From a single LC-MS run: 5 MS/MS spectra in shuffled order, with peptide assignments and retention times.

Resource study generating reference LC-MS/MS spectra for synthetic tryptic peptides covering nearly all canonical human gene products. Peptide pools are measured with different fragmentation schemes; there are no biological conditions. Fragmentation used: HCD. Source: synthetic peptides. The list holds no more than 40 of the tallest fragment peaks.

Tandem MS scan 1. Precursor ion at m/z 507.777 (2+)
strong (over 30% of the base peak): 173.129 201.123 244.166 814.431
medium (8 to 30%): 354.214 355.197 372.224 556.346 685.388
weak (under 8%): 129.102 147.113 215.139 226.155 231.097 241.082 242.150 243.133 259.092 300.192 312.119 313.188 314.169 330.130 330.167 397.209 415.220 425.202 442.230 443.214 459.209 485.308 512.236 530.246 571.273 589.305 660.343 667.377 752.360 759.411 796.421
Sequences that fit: {"SLEEAIQPK": 0.99}
What each peak is: 147.11 y1, 244.17 y2, 372.22 y3, 485.31 y4, 556.35 y5, 685.39 y6, 814.43 y7, 201.12 b2, 330.17 b3, 459.21 b4, 530.25 b5, 129.10 y1-H2O, 226.16 y2-H2O, 354.21 y3-H2O, 355.20 y3-NH3, 667.38 y6-H2O, 796.42 y7-H2O, 512.24 b5-H2O, 173.13 a2, 215.14 int(LE-CO), 231.10 int(EE-CO), 241.08 int(EE-H2O), 242.15 int(IQ), 243.13 int(LE), 259.09 int(EE), 312.12 int(EEA-H2O), 313.19 int(AIQ), 314.17 int(EAI), 330.13 int(EEA), 442.23 int(EAIQ), 443.21 int(LEEA)
Recorded at 26.8 min

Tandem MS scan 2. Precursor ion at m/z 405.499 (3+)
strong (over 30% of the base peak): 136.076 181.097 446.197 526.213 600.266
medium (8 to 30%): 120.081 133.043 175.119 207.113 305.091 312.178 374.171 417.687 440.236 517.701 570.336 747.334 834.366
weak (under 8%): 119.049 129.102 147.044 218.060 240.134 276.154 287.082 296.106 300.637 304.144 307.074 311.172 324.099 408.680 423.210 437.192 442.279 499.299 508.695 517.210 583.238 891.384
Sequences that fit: {"YC[+57.0215]GSFC[+57.0215]QHR": 0.99}
What each peak is: 175.12 y1, 312.18 y2, 440.24 y3, 600.27 y4, 300.64 y4++, 747.33 y5, 374.17 y5++, 834.37 y6, 417.69 y6++, 891.38 y7, 446.20 y7++, 526.21 y8++, 324.10 b2, 423.21 y3-NH3, 583.24 y4-NH3, 408.68 y6-H2O++, 437.19 y7-H2O++, 517.21 y8-H2O++, 517.70 y8-NH3++, 296.11 a2, 218.06 int(C[+57.0215]G), 287.08 int(C[+57.0215]GS-H2O), 305.09 int(C[+57.0215]GS), 120.08 immonium F, 133.04 immonium C(cam), 136.08 immonium Y
Recorded at 15.2 min

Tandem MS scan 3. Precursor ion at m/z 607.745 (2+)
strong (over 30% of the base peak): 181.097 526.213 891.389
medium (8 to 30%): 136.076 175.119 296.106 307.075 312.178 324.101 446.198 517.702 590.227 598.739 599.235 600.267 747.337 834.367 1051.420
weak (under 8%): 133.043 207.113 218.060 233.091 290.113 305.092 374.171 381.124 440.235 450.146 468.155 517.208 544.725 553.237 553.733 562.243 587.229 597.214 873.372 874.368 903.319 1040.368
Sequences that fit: {"YC[+57.0215]GSFC[+57.0215]QHR": 0.99}
What each peak is: 175.12 y1, 312.18 y2, 440.24 y3, 600.27 y4, 747.34 y5, 374.17 y5++, 834.37 y6, 891.39 y7, 446.20 y7++, 1051.42 y8, 526.21 y8++, 324.10 b2, 381.12 b3, 468.16 b4, 903.32 b7, 1040.37 b8, 873.37 y7-H2O, 874.37 y7-NH3, 517.21 y8-H2O++, 517.70 y8-NH3++, 450.15 b4-H2O, 597.21 b5-H2O, 296.11 a2, 598.74 prec-H2O++, 599.24 prec-NH3++, 218.06 int(C[+57.0215]G), 305.09 int(C[+57.0215]GS), 133.04 immonium C(cam), 136.08 immonium Y
Recorded at 15.5 min

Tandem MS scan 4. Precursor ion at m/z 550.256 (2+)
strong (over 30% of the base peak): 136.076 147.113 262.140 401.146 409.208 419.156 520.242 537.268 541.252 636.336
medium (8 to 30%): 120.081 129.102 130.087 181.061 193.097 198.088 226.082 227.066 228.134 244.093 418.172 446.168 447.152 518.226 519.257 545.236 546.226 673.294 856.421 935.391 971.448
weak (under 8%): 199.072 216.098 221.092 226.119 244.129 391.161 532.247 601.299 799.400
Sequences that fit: {"QDGYVQFDK": 0.99}
What each peak is: 147.11 y1, 262.14 y2, 409.21 y3, 537.27 y4, 636.34 y5, 799.40 y6, 856.42 y7, 971.45 y8, 244.09 b2, 129.10 y1-H2O, 130.09 y1-NH3, 244.13 y2-H2O, 519.26 y4-H2O, 520.24 y4-NH3, 226.08 b2-H2O, 227.07 b2-NH3, 446.17 b4-H2O, 447.15 b4-NH3, 545.24 b5-H2O, 673.29 b6-H2O, 935.39 b8-H2O, 216.10 a2, 541.25 prec-H2O++, 193.10 int(GY-CO), 221.09 int(GY), 228.13 int(VQ), 391.16 int(QFD), 120.08 immonium F, 136.08 immonium Y
Recorded at 26.4 min

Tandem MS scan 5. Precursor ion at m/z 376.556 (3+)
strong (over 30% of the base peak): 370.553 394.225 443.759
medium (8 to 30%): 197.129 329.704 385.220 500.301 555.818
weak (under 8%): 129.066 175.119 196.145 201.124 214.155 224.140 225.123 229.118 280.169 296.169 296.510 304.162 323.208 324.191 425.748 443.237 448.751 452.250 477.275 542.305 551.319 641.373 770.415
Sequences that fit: {"QLVEVVRER": 0.99}
What each peak is: 175.12 y1, 304.16 y2, 280.17 y4++, 329.70 y5++, 394.23 y6++, 443.76 y7++, 500.30 y8++, 477.28 b8++, 443.24 y3-NH3, 542.31 y4-NH3, 641.37 y5-NH3, 770.42 y6-NH3, 385.22 y6-H2O++, 224.14 b2-H2O, 225.12 b2-NH3, 323.21 b3-H2O, 324.19 b3-NH3, 452.25 b4-H2O, 551.32 b5-H2O, 214.16 a2, 370.55 prec-H2O+++, 201.12 int(VE-CO), 229.12 int(VE)
Recorded at 23.8 min